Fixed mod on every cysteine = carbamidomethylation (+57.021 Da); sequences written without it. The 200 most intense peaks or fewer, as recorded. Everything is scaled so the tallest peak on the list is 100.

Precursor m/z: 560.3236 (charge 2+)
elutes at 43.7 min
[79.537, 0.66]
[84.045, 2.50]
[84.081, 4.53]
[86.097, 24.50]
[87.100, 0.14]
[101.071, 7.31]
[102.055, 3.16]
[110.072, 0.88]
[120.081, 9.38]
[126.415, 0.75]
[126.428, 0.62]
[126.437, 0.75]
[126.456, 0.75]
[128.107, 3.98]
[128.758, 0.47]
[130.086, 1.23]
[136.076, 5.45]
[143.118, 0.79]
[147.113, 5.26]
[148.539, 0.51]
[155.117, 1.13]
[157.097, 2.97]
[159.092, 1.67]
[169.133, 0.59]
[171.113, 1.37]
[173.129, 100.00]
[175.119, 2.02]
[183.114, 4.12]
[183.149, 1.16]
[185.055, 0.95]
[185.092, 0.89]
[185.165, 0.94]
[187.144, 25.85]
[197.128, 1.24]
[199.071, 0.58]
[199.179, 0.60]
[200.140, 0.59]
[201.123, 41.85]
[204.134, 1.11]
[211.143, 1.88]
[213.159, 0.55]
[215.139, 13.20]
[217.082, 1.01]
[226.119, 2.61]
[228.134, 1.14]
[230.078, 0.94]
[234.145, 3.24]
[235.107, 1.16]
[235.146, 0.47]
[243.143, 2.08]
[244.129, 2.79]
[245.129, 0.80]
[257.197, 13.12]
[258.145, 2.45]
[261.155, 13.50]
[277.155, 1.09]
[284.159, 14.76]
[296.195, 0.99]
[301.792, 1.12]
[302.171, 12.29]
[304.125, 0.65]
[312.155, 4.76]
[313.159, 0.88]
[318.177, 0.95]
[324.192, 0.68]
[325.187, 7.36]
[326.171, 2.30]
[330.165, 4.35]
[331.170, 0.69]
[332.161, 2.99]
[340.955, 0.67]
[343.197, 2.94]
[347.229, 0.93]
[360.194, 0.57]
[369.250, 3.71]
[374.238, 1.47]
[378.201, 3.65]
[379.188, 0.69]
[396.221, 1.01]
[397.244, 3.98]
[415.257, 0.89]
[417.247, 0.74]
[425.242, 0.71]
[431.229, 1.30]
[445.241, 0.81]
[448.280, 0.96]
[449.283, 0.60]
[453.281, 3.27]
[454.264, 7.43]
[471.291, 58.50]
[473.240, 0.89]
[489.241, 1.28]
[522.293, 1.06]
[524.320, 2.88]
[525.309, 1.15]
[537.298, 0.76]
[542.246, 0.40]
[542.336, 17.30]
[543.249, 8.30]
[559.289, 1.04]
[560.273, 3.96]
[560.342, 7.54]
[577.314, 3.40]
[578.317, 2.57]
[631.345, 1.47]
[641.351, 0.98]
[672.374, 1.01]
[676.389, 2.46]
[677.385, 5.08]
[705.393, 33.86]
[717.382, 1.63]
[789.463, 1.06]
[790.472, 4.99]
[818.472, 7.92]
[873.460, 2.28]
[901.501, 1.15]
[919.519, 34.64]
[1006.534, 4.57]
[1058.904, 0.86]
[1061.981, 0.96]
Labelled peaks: 84.081 [imm(K-NH3)], 86.097 [imm(L/I)], 87.100 [imm(L/I) 13C], 130.086 [y1-NH3], 136.076 [imm(Y)], 147.113 [y1], 173.129 [a2], 183.114 [b2-H2O], 183.149 [int. PL-CO], 187.144 [int. TL-CO], 197.128 [int. TL-H2O], 200.140 [int. LN-CO], 201.123 [b2], 211.143 [int. PL], 215.139 [int. TL], 228.134 [int. LN], 235.107 [int. YA], 243.143 [y2-H2O], 244.129 [y2-NH3], 261.155 [y2], 277.155 [int. LY], 284.159 [b3-H2O], 302.171 [b3], 325.187 [int. PLN], 332.161 [int. YAP], 360.194 [int. TLY-H2O], 374.238 [y3], 378.201 [int. TLY], 396.221 [int. APLN], 397.244 [b4-H2O], 415.257 [b4], 445.241 [int. LYAP], 453.281 [y4-H2O], 454.264 [y4-NH3], 471.291 [y4], 525.309 [y5-NH3], 542.336 [y5], 631.345 [b6-H2O], 705.393 [y6], 818.472 [y7], 901.501 [y8-H2O], 919.519 [y8]
Plausible peptides:
* TVTLYAPLNK [almost certain]
PTMs: none
Mass error: -0.8 ppm
Backbone bonds with an ion: 8 of 9
Protein: alpha-glucosidase (SMACR_04391, A0A8S8ZR79)
Residues: 826-835
Residues whose order the peaks leave open: T1-V2

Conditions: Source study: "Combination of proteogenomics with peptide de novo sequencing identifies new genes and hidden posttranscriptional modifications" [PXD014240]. Source organism: Sordaria macrospora. Experimental condition: strain: R19027 (wild type); genotype: wild type; genome: PRJNA391581; material: mycelium; time: 7 days; medium: BMM liquid medium; method: trypsin digestion, pH 8. The proteins had been digested by trypsin.